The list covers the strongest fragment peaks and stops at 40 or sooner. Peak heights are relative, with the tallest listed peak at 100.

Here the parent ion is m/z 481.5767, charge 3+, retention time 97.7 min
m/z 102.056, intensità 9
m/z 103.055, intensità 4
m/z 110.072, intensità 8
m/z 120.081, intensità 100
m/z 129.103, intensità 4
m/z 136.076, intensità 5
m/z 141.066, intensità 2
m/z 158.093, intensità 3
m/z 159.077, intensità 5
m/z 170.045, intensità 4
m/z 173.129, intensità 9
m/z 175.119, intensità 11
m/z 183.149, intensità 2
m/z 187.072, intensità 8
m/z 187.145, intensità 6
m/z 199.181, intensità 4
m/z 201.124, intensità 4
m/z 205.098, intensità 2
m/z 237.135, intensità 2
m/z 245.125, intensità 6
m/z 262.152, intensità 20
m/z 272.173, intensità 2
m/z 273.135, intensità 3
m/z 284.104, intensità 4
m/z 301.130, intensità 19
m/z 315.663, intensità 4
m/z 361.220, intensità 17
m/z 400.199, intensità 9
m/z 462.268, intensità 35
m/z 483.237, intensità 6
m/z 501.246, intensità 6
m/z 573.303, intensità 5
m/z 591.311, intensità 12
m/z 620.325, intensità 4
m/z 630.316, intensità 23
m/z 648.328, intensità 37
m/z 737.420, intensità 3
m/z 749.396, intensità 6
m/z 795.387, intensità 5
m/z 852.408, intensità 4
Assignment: YHVTFFGETVSR
Probability: 0.99
Molecular formula: C67H95N17O19
Matched intensity: 89%
Backbone bonds with an ion: 9 of 11
Species: Mus musculus
Order taken from the database: Y1-H2
Assignments:
  175.119 y1
  262.152 y2
  361.220 y3
  462.268 y4
  591.311 y5
  648.328 y6
  301.130 b2
  400.199 b3
  501.246 b4
  795.387 b6
  852.408 b7
  158.093 y1-NH3
  245.125 y2-NH3
  573.303 y5-H2O
  630.316 y6-H2O
  315.663 y6-H2O²⁺
  483.237 b4-H2O
  273.135 a2
  159.077 internal GE-CO
  173.129 internal VT-CO
  187.072 internal GE
  201.124 internal VT
  205.098 internal FG
  237.135 internal HV
  102.056 imm(E)
  110.072 imm(H)
  120.081 imm(F)
  136.076 imm(Y)

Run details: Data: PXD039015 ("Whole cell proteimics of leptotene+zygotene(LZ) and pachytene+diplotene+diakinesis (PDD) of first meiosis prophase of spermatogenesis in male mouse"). The biological material was derived from Mus musculus. Peptides were produced with trypsin as the protease. MS/MS on Q Exactive Plus, fragmentation by HCD.